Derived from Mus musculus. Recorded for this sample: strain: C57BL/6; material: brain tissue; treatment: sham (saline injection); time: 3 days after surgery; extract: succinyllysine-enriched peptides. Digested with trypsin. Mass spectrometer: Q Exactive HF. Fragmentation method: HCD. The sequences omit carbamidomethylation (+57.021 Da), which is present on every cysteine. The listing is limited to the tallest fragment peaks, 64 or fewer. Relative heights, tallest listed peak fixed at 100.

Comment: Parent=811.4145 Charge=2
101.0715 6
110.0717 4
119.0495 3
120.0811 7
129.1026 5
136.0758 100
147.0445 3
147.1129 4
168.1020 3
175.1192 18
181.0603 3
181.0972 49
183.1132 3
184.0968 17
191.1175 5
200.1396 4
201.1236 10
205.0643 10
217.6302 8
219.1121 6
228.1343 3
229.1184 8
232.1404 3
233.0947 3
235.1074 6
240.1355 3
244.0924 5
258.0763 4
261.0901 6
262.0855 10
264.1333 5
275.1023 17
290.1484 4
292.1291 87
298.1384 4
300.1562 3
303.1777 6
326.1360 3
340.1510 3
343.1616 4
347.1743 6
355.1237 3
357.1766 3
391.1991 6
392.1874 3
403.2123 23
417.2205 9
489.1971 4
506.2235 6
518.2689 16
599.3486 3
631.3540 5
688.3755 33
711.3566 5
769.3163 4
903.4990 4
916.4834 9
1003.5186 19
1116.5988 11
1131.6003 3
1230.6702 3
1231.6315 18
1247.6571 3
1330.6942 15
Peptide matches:
1) YQVDLSK(succ)GLTNQR (99%)
PTMs: succinylation on K7
Theoretical neutral mass: 1620.8107 Da
Bond coverage: 11 of 12
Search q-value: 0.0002
Species: Mus musculus
Measured neutral mass: 1620.814 Da
Peak labels: 136.0758 is Imm-Y | 292.1291 is b2 | 688.3755 is y6 | 1003.5186 is y8 | 175.1192 is y1 | 1231.6315 is y10 | 275.1023 is b2-NH3 | 518.2689 is y4 | 1330.6942 is y11 | 1116.5988 is y9 | 201.1236 is int. LS | 916.4834 is y7 | 417.2205 is y3 | 229.1184 is int. DL | 101.0715 is Imm-Q | 303.1777 is y2 | 506.2235 is b4 | 391.1991 is b3 | 631.3540 is y5 | 264.1333 is a2 | 200.1396 is int. QV-CO | 343.1616 is int. QVD | 489.1971 is b4-NH3 | 228.1343 is int. QV | 183.1132 is int. LS-H2O